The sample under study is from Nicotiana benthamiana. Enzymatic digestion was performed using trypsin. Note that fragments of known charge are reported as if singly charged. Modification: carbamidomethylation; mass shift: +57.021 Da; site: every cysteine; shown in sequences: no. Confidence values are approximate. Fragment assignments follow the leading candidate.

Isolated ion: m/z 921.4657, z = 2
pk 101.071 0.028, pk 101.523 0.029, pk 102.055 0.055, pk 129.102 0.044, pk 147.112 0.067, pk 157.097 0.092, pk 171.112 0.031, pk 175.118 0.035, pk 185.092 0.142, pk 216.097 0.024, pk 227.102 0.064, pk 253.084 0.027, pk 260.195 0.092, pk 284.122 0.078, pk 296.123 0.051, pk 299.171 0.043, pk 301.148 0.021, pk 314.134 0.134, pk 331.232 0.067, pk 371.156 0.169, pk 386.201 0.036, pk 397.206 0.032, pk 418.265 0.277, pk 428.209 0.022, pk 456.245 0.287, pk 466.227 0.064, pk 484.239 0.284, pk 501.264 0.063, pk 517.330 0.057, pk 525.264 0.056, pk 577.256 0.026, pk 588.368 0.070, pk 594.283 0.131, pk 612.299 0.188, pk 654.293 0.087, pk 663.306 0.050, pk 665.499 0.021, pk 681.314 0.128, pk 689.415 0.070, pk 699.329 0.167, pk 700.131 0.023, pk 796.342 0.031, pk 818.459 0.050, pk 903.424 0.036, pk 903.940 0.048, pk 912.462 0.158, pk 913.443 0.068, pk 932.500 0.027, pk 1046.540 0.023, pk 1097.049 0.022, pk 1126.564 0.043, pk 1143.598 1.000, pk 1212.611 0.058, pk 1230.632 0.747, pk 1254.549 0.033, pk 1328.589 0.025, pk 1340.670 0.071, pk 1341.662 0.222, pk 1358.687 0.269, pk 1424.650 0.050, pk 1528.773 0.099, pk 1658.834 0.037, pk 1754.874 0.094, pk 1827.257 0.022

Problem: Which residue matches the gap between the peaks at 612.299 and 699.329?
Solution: The peaks are 87.030 apart, matching serine (S) with residue mass 87.032.

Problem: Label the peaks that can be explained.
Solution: [(147.112, "y1 +K"), (260.195, "y2 +L"), (331.232, "y3 +A"), (418.265, "y4 +S"), (517.330, "y5 +V"), (588.368, "y6 +A"), (689.415, "y7 +T"), (818.459, "y8 +E"), (932.500, "y9 +N"), (1046.540, "y10 +N"), (1143.598, "y11 +P"), (1230.632, "y12 +S"), (1358.687, "y13 +Q"), (1528.773, "y15 +GL"), (1754.874, "y17 +PE"), (185.092, "b2 +SP"), (314.134, "b3 +E"), (371.156, "b4 +G"), (484.239, "b5 +L"), (612.299, "b6 +Q"), (699.329, "b7 +S"), (1254.549, "b12"), (1424.650, "b14 +AV"), (129.102, "y1-H2O"), (1126.564, "y11-NH3"), (1212.611, "y12-H2O"), (1340.670, "y13-H2O"), (1341.662, "y13-NH3"), (296.123, "b3-H2O"), (466.227, "b5-H2O"), (594.283, "b6-H2O"), (681.314, "b7-H2O"), (157.097, "a2"), (456.245, "a5"), (912.462, "precursor-H2O++"), (171.112, "int GL"), (216.097, "int QS"), (227.102, "int PE"), (284.122, "int PEG"), (299.171, "int GLQ"), (386.201, "int GLQS"), (397.206, "int PEGL"), (428.209, "int EGLQ"), (525.264, "int PEGLQ"), (101.071, "Q immonium"), (102.055, "E immonium")]

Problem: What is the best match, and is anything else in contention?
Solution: SPEGLQSPNNETAVSALK
Confidence: high, 99%

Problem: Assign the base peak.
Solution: Identity of m/z 1143.598: y11 - the last 11 residues (PNNETAVSALK), charge 1+.

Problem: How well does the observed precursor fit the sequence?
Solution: m/z (calc) = 921.4656; error = +0.1 ppm.